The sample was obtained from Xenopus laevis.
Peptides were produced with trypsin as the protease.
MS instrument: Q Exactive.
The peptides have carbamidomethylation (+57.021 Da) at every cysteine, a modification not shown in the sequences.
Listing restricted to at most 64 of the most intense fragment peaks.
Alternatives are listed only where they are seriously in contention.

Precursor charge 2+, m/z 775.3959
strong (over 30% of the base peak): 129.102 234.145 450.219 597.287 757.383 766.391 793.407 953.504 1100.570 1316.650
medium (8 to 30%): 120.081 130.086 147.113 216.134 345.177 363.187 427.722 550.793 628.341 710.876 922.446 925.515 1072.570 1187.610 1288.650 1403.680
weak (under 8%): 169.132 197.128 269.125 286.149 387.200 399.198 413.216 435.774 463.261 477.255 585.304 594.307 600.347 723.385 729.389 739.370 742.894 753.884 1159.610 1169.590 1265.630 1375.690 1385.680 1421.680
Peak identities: F immonium at 120.081, y1-H2O at 129.102, y1-NH3 at 130.086, y1 at 147.113, internal PV-CO at 169.132, internal PV at 197.128, y2-H2O at 216.134, y2 at 234.145, b2-NH3 at 269.125, b2 at 286.149, y3-H2O at 345.177, y3 at 363.187, b3 at 387.200, b7^2+ at 427.722, y4 at 450.219, b8^2+ at 477.255, b9^2+ at 550.793, b10-H2O^2+ at 585.304, b10^2+ at 594.307, y5 at 597.287, a5 at 600.347, b5 at 628.341, y12^2+ at 710.876, a6 at 729.389, b6-H2O at 739.370, b6 at 757.383, precursor-H2O^2+ at 766.391, y7 at 793.407, y8 at 922.446, a8 at 925.515, b8 at 953.504, b9 at 1100.570, a10 at 1159.610, b10-H2O at 1169.590, b10 at 1187.610, a11 at 1288.650, b11 at 1316.650, a12 at 1375.690, b12-H2O at 1385.680, b12 at 1403.680
First choice: ERTQIEPVFSESK
Assignment confidence: near certain, 99%
PTMs: none | Calculated mass: 1548.7784 Da | Precursor error: -0.7 ppm | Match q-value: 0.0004 | Measured neutral mass: 1548.777 Da